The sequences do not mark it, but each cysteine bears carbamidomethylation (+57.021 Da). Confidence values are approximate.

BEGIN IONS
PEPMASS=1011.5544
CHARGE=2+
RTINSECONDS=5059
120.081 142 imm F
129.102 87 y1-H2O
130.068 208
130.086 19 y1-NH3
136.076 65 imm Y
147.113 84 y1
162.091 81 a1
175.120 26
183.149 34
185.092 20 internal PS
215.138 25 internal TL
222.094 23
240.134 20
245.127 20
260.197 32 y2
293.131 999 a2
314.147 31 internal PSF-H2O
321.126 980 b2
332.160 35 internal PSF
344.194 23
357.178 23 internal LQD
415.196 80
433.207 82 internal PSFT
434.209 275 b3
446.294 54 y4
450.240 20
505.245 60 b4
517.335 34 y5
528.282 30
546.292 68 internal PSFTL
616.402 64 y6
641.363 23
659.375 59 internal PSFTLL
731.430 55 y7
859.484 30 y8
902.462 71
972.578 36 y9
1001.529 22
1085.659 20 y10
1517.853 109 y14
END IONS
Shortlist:
* (+26)-YMIAPSFTLLQDVASVLK [90%]
Theoretical neutral mass: 2021.0907 Da; Intensity explained: 86%; Bond coverage: 12 of 17; Source protein: Triosephosphate isomerase (tpiA, Q73NB9); Neutral mass: 2021.094 Da

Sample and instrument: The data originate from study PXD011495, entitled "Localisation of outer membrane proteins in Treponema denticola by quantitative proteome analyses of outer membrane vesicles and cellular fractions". Material from Treponema denticola ATCC 35405 was analysed. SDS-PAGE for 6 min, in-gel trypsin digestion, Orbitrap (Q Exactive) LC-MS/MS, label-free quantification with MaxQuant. Experimental condition: strain: ATCC 35405. The peptides come from proteins digested with trypsin. MS instrument: Q Exactive.